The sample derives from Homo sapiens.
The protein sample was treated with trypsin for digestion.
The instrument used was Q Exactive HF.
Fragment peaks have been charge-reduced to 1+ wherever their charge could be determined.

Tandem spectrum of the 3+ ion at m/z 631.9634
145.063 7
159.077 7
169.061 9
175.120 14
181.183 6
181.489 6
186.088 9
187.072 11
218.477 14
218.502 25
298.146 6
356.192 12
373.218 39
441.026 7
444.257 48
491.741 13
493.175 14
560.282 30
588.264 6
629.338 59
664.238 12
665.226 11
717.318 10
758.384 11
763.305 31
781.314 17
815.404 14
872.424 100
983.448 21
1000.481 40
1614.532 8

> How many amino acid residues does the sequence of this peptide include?
Number of residues: 18.

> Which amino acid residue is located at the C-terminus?
The residue is arginine (R).

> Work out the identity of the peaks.
y1+ +R (175.120), y3+ +PT (373.218), y4+ +A (444.257), y6+ +GQ (629.338), y7+ +E (758.384), y8+ +G (815.404), y9+ +G (872.424), y10+ +Q (1000.481), b7+ (781.314), y3-NH3+ (356.192), y10-NH3+ (983.448), y10-H2O++ (491.741), b4-H2O+ (493.175), b6-H2O+ (664.238), b6-NH3+ (665.226), b7-CH4SO+ (717.318), b7-H2O+ (763.305), internal GE-CO (159.077), internal GE-H2O (169.061), internal QG (186.088), internal GE (187.072)

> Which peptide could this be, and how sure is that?
EAYM(+15.99)GNVLQGGEGQAPTR
How sure: 99%
Could also be: -